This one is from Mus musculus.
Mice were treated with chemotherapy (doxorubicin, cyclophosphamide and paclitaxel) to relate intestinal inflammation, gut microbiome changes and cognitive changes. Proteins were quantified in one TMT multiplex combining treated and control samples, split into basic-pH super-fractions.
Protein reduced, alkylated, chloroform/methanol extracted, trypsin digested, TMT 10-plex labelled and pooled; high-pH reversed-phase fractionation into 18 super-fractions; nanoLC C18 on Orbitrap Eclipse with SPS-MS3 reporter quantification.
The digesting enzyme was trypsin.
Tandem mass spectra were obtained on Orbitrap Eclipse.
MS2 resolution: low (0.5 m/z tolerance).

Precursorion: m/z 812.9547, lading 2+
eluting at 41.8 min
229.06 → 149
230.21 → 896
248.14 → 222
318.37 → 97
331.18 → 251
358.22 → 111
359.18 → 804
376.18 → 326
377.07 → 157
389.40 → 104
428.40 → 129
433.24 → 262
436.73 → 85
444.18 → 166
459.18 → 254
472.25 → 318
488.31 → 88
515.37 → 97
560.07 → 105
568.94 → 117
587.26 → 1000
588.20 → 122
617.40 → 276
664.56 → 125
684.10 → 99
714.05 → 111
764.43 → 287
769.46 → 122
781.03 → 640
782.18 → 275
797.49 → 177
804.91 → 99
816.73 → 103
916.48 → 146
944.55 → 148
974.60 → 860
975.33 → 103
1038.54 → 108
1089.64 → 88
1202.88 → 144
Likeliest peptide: (+229.16)-EIDPIFGTM(+15.99)K(+229.16)
Confidence in the match: near certain
Runners-up: none close
Modified residues: a TMT 6/10/11-plex tag on the N-terminus, oxidation on M9 and a TMT 6/10/11-plex tag on K10
Elemental formula: C68[13C]8H123N13[15N]2O21S
Theoretical neutral mass: 1623.8948 Da
Precursor mass error: +0.0 ppm
Bond coverage: 6 of 9
Taxon: Mus musculus
Precursor neutral mass: 1623.895 Da
Order taken from the database: P4-I5, G7-M9
Marked peaks: 587.26 is b3 | 359.18 is b1 | 376.18 is y1 | 472.25 is b2 | 331.18 is a1 | 797.49 is b5 | 444.18 is a2 | 944.55 is b6 | 916.48 is a6 | 588.20 is b3 isotope | 769.46 is a5 | 358.22 is y1-H2O | 1038.54 is y7